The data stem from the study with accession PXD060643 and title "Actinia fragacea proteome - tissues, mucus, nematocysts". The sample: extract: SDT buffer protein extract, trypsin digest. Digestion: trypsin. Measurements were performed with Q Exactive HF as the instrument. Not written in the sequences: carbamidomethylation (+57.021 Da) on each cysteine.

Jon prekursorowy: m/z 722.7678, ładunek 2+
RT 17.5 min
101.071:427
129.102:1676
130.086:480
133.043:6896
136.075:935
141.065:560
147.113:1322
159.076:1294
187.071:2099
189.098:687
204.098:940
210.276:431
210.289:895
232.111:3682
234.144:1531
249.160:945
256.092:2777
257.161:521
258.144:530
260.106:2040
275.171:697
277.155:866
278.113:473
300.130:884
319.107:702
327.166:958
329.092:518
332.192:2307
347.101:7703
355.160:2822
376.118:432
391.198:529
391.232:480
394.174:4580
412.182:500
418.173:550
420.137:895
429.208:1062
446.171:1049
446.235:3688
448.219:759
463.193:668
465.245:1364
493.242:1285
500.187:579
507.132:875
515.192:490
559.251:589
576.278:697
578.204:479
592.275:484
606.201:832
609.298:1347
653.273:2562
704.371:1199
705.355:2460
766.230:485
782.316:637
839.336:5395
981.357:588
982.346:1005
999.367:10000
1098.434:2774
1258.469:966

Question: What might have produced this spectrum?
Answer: GECVCGECVCSK (confident, 99%)

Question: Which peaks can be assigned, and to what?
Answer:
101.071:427 ?
129.102:1676 y1-H2O
130.086:480 y1-NH3
133.043:6896 imm(C(cam))
136.075:935 ?
141.065:560 ?
147.113:1322 y1
159.076:1294 a2
187.071:2099 b2
189.098:687 ?
204.098:940 ?
210.276:431 ?
210.289:895 ?
232.111:3682 internal CV-CO
234.144:1531 y2
249.160:945 ?
256.092:2777 ?
257.161:521 ?
258.144:530 ?
260.106:2040 internal CV
275.171:697 ?
277.155:866 ?
278.113:473 ?
300.130:884 ?
319.107:702 a3
327.166:958 ?
329.092:518 b3-H2O
332.192:2307 ?
347.101:7703 b3
355.160:2822 ?
376.118:432 ?
391.198:529 ?
391.232:480 ?
394.174:4580 y3
412.182:500 ?
418.173:550 a4
420.137:895 internal CVC
429.208:1062 ?
446.171:1049 b4
446.235:3688 ?
448.219:759 ?
463.193:668 ?
465.245:1364 ?
493.242:1285 y4
500.187:579 y8 2+
507.132:875 internal CGEC
515.192:490 ?
559.251:589 ?
576.278:697 ?
578.204:479 a5
592.275:484 ?
606.201:832 b5
609.298:1347 ?
653.273:2562 y5
704.371:1199 ?
705.355:2460 ?
766.230:485 ?
782.316:637 y6
839.336:5395 y7
981.357:588 y8-H2O
982.346:1005 y8-NH3
999.367:10000 y8
1098.434:2774 y9
1258.469:966 y10

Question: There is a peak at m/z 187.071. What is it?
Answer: m/z 187.071: b2, the first 2 residues (GE), charge 1+.

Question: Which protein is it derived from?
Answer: Integrin beta (LOC116296725, A0A6P8I7I9, Actinia tenebrosa), residues 530 to 541.

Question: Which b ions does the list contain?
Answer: b2, b3, b4 and b5.